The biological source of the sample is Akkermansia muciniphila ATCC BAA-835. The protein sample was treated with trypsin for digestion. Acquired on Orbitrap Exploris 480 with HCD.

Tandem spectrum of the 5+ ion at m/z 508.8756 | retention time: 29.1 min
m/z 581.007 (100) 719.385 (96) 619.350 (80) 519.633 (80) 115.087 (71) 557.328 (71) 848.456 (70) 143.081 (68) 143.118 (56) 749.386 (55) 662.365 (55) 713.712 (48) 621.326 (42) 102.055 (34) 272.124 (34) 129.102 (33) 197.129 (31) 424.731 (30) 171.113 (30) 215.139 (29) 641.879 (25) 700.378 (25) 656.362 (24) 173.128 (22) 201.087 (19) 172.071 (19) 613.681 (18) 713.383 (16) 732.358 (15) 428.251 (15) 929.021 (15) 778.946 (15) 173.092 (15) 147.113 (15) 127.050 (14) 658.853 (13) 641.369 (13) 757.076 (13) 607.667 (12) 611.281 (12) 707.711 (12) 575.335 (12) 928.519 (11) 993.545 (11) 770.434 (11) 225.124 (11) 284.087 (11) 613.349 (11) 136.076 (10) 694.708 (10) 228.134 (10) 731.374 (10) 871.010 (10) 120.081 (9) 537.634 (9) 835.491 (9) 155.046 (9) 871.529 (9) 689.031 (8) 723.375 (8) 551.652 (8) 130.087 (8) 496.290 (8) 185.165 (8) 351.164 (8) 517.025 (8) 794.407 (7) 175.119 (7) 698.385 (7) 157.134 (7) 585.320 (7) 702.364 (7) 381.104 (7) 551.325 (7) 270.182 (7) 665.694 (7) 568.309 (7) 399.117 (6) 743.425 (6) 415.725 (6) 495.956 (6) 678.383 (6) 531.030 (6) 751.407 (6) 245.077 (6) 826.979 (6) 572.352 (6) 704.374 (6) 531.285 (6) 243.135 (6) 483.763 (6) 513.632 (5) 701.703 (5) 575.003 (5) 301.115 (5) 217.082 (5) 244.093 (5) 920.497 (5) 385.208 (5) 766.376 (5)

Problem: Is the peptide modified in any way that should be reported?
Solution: None to report.

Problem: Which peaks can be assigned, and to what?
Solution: 102.055 (imm(E)), 115.087 (a2), 129.102 (y1-H2O), 130.087 (y1-NH3), 143.081 (b2), 143.118 (LG-CO internal), 147.113 (y1), 171.113 (LG internal), 172.071 (GN internal), 173.092 (y3-NH3++), 201.087 (AE internal), 215.139 (EL-CO internal), 217.082 (ED-CO internal), 225.124 (EL-H2O internal), 228.134 (LN internal), 243.135 (EL internal), 244.093 (NE internal), 245.077 (ED internal), 272.124 (b3), 301.115 (GNE internal), 385.208 (b4), 495.956 (y12+++), 496.290 (y12+++ 13C), 519.633 (y13+++), 557.328 (y14+++), 572.352 (y9++), 581.007 (y15+++), 619.350 (y16+++), 662.365 (y17+++), 700.378 (y18+++), 719.385 (y19+++), 743.425 (y12++), 757.076 (y20+++), 770.434 (y13-NH3++), 778.946 (y13++), 826.979 (y14-NH3++), 835.491 (y14++), 871.010 (y15++), 928.519 (y16++), 929.021 (y16++ 13C)

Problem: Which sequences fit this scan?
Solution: AAELGNEDALANVERVREKLNTK
Match probability: 99%

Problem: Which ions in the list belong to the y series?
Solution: y1, y9, y12, y13, y14, y15, y16, y17, y18, y19 and y20.

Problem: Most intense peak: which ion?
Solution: m/z 581.007 = y15+++; the last 15 residues (ALANVERVREKLNTK), charge 3+.

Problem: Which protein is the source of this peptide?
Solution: Sel1 domain protein repeat-containing protein (Amuc_2163, B2UPU2), residues 896 to 918.

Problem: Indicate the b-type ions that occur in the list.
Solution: b2, b3 and b4.